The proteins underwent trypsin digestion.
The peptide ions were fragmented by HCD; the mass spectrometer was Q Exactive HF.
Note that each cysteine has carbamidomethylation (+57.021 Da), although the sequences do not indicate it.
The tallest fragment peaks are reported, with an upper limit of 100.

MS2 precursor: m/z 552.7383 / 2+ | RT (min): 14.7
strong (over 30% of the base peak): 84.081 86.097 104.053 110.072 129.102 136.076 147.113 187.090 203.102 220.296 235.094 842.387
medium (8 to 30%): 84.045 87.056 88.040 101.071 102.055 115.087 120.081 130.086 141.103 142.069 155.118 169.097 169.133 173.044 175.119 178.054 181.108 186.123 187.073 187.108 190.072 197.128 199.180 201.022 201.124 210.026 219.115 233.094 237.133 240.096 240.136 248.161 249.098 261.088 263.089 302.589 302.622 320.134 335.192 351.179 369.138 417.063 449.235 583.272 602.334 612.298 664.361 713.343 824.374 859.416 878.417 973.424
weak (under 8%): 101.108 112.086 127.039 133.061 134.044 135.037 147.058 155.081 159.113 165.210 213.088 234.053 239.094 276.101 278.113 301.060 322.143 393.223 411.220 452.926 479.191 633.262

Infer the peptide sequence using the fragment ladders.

Precursor m/z 552.7383, charge 2+, neutral mass 1103.462 Da.

y ladder as read from the C-terminus, with water plus a proton (19.018) as the base:
y1 147.113: +128.095 = K
y2 248.161: +101.048 = T
y3 335.192: +87.031 = S
y4 449.235: +114.043 = N
y5 612.298: +163.063 = Y
y6 713.343: +101.045 = T
y7 842.387: +129.044 = E
y8 973.424: +131.037 = M
Remainder from the last y ion to MH+: 131.05 = M

The matched sequence, MMETYNSTK, has a theoretical mass of 1103.463 Da.

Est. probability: 0.99
Peak labels: imm E-18 84.045, imm K-17 84.081, imm N 87.056, imm K 101.108, imm E 102.055, imm M 104.053, y(1)-18 129.102, y(1)-17 130.086, imm Y 136.076, y(1) 147.113, a(2) 235.094, y(2) 248.161, b(2) 263.089, y(3) 335.192, y(4) 449.235, y(5) 612.298, y(6) 713.343, y(7)-18 824.374, y(7) 842.387, y(8) 973.424